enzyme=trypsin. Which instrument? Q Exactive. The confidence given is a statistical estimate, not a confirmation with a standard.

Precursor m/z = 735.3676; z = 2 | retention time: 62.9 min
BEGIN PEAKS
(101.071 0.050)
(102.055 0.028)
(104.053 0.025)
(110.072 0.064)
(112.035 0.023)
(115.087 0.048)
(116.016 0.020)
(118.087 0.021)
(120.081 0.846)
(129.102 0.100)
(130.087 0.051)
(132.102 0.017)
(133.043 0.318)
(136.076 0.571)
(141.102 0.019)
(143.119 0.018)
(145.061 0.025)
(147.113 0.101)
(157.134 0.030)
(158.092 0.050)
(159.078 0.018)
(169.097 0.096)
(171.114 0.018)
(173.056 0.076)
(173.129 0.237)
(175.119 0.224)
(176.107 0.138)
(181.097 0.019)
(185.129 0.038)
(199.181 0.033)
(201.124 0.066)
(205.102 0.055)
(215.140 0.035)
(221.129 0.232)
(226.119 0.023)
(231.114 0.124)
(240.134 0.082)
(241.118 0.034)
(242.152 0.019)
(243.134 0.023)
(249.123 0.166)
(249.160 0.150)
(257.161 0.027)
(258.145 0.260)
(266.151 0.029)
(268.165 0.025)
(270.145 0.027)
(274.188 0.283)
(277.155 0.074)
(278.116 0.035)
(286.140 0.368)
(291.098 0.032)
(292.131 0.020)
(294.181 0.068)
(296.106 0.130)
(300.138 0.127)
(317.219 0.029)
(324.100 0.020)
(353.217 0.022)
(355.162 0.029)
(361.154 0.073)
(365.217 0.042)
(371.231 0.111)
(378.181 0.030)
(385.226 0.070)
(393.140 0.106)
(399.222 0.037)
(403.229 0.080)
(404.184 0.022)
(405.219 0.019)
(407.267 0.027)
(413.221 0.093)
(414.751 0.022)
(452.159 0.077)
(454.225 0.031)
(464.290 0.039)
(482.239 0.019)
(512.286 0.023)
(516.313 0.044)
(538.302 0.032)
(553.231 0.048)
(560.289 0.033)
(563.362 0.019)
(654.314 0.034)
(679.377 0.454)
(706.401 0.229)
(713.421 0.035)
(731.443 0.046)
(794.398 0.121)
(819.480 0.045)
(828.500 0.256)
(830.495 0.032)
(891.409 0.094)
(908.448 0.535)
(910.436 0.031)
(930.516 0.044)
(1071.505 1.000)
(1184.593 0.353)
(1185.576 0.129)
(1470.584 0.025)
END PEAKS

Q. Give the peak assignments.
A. 1071.505 (y8), 136.076 (immonium Y), 908.448 (y7), 679.377 (y5), 286.140 (b3), 1184.593 (y9), 274.188 (y2), 258.145 (a3), 175.119 (y1), 249.160 (internal LY-CO), 794.398 (y6), 371.231 (a4), 393.140 (internal YND), 403.229 (y3), 173.056 (b2), 277.155 (internal LY), 158.092 (y1-NH3), 516.313 (y4), 399.222 (b4), 215.140 (internal LE-CO), 278.116 (internal YN), 102.055 (immonium E), 257.161 (y2-NH3), 145.061 (a2), 243.134 (internal LE), 143.119 (internal GI-CO), 171.114 (internal GI)

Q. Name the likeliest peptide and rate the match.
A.
1) N[Deamidated]GILYNDYLEVR (confident, 98%)

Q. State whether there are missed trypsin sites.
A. Missed cleavages: none.